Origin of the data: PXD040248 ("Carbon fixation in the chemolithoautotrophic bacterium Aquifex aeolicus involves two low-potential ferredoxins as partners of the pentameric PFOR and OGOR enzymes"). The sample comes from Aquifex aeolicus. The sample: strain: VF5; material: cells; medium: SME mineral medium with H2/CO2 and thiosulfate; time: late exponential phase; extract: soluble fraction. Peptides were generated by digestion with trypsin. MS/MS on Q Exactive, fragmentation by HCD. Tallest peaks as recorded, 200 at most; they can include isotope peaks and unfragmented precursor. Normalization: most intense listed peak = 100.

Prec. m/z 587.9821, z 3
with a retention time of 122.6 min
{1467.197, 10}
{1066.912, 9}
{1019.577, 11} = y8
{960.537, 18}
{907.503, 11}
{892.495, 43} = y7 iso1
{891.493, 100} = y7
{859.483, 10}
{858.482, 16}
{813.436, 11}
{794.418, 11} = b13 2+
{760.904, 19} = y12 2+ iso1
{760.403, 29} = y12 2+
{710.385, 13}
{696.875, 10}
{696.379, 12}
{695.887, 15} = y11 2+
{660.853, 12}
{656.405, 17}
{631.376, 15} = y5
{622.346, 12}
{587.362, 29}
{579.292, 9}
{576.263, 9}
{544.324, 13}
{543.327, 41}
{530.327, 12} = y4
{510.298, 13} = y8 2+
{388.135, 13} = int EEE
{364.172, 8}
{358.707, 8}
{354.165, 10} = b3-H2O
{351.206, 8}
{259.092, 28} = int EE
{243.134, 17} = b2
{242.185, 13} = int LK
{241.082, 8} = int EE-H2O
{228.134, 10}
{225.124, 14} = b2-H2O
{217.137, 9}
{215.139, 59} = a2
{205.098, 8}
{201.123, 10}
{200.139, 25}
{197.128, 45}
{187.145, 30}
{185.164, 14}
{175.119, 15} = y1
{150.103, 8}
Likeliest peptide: EIEEELKPYTEILR
Estimated confidence: almost certain
Molecular formula: C79H128N18O27 | Backbone bonds with an ion: 7 of 13 | Protein's organism: Aquifex aeolicus